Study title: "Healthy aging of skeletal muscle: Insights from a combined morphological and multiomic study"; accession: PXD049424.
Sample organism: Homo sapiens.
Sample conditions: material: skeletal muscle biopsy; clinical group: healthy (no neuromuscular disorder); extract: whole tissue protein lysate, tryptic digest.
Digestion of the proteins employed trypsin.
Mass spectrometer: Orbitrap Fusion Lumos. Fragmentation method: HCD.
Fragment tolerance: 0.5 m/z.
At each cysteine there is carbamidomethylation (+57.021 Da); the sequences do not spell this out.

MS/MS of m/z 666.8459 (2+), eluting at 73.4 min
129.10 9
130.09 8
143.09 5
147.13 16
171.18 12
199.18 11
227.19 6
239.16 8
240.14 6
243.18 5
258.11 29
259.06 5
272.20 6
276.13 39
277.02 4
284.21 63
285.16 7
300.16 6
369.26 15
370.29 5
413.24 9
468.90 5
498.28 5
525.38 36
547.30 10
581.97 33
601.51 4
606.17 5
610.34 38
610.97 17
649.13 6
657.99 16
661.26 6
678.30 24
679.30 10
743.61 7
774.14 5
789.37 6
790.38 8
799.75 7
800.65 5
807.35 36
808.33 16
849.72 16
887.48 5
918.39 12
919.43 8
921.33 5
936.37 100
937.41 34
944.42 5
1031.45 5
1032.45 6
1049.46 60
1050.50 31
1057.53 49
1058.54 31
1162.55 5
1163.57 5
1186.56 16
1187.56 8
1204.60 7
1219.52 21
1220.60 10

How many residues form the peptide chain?
11 residues long.

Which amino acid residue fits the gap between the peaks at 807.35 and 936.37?
The two peaks differ by 129.02; this matches glutamate (E), residue mass 129.04.

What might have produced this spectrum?
- LGLLEEMRDEK, probability 0.99

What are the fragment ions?
936.37,y7
284.21,b3
1049.46,y8
1057.53,b9
276.13,y2
610.34,y10++
807.35,y6
525.38,y8++
937.41,y7 13C
581.97,y9++
1050.50,y8 13C
1058.54,b9 13C
258.11,y2-H2O
678.30,y5
1219.52,y10
808.33,y6 13C
657.99,precursor-H2O++
1186.56,b10
147.13,y1
369.26,a4
171.18,b2
918.39,y7-H2O
679.30,y5 13C
1220.60,y10 13C
547.30,y4
129.10,y1-H2O
1187.56,b10 13C
790.38,y6-NH3
1032.45,y8-NH3
789.37,y6-H2O
661.26,y5-NH3
1031.45,y8-H2O
143.09,a2
468.90,y7++
1162.55,y9
498.28,a5
1163.57,y9 13C

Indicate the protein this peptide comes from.
Myosin-13 (MYH13, Q9UKX3), residues 774 to 784; number of other genes with the same peptide: 2.